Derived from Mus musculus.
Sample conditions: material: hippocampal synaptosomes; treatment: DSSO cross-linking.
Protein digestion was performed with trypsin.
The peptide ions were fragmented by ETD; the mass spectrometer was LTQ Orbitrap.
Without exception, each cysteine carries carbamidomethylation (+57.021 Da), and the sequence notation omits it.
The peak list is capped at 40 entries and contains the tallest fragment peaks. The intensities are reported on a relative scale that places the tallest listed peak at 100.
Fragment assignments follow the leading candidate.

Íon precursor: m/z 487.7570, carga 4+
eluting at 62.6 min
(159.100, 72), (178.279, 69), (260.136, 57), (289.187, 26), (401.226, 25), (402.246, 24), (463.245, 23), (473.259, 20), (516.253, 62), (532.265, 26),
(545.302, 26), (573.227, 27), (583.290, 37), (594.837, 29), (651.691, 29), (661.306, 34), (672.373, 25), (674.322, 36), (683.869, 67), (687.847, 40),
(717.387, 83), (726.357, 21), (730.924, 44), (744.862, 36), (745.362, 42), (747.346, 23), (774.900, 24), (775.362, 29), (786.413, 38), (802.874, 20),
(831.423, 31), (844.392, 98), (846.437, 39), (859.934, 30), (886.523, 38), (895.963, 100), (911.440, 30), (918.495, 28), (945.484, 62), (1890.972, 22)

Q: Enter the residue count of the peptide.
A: Residue count: 17.

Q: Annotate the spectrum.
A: 159.10 = z1 | 289.19 = c3 | 401.23 = z3 | 516.25 = z4 | 545.30 = c9^2+ | 583.29 = c5 | 594.84 = c10^2+ | 674.32 = z6 | 683.87 = z12^2+ | 717.39 = c13^2+ | 774.90 = c14^2+ | 895.96 = c16^2+

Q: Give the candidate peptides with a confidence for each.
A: LTGM(+15.99)FRPRPVSTGDLER
Confidence: 0.99

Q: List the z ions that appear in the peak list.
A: z1, z3, z4, z6 and z12.

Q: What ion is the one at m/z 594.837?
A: Peak m/z 594.837 -> c10^2+: the first 10 residues (LTGMFRPRPV), charge 2+.